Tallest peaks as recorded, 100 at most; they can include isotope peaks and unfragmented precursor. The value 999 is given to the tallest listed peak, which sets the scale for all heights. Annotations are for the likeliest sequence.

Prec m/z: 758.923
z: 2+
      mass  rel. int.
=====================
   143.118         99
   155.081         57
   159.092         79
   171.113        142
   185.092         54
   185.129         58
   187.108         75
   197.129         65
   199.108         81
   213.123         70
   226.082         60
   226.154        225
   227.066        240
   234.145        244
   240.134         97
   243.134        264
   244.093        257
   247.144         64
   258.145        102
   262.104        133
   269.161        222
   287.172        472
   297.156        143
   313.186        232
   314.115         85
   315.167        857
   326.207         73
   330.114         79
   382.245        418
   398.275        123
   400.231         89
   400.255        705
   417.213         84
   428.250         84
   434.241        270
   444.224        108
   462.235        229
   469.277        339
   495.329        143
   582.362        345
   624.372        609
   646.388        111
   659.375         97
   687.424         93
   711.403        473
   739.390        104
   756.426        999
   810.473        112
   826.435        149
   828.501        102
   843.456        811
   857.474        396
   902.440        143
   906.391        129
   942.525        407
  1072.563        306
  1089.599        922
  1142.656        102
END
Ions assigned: 262.104 y2, 659.375 y6, 756.426 y7, 843.456 y8, 942.525 y9, 1089.599 y10, 171.113 b2, 258.145 b3, 315.167 b4, 428.250 b5, 1142.656 b12, 244.093 y2-H2O, 826.435 y8-NH3, 1072.563 y10-NH3, 240.134 b3-H2O, 297.156 b4-H2O, 143.118 a2, 287.172 a4, 400.255 a5, 185.092 SP internal, 187.108 VS internal, 226.154 PK internal, 243.134 LE internal, 247.144 FV internal, 313.186 SPK internal, 382.245 PKGV internal, 398.275 KGVL internal, 495.329 PKGVL internal, 624.372 PKGVLE internal
Rank 1: IGSGIFVSPKGVLEN
Estimated confidence: near certain
Elemental formula: C69H113N17O21
Cleavages seen: 10 of 14
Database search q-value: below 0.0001
Protein match: Large neutral amino acids transporter small subunit 2 (Slc7a8, Q9QXW9)
Measured neutral mass: 1515.831 Da

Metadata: No protease digestion was performed before the peptides were measured. The mass spectrometer was Q Exactive.